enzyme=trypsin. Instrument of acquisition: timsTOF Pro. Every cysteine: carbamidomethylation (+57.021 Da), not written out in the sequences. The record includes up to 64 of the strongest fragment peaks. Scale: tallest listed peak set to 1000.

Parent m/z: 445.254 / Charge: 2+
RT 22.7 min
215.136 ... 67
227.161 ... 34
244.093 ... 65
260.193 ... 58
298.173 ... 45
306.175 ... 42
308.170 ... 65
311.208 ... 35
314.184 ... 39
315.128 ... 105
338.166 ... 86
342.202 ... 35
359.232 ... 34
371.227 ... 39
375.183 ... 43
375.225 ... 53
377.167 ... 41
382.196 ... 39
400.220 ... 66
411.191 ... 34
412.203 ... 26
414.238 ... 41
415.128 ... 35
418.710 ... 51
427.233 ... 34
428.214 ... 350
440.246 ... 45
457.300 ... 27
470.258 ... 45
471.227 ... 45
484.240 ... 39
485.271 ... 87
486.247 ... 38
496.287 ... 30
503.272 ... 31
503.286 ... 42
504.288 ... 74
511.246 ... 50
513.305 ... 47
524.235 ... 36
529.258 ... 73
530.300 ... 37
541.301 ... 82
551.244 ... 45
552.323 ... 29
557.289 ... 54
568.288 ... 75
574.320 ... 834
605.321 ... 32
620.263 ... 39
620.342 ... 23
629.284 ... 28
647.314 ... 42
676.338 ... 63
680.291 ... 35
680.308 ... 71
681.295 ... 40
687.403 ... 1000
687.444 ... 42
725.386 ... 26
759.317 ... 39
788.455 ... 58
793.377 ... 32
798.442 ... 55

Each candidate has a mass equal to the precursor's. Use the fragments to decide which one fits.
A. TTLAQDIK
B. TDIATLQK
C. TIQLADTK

A
Matched b and y fragment ions: 6 for A, 1 for B and 2 for C.

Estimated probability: 0.99
Interpreted peaks: internal QD (244.093) | y2 (260.193) | b3-H2O (298.173) | internal AQD (315.128) | y3 (375.225) | internal TLAQ (414.238) | internal LAQD (428.214) | y4-H2O (485.271) | y4-NH3 (486.247) | y4 (503.286) | y5-NH3 (557.289) | y5 (574.320) | y6 (687.403) | b7-H2O (725.386) | y7 (788.455)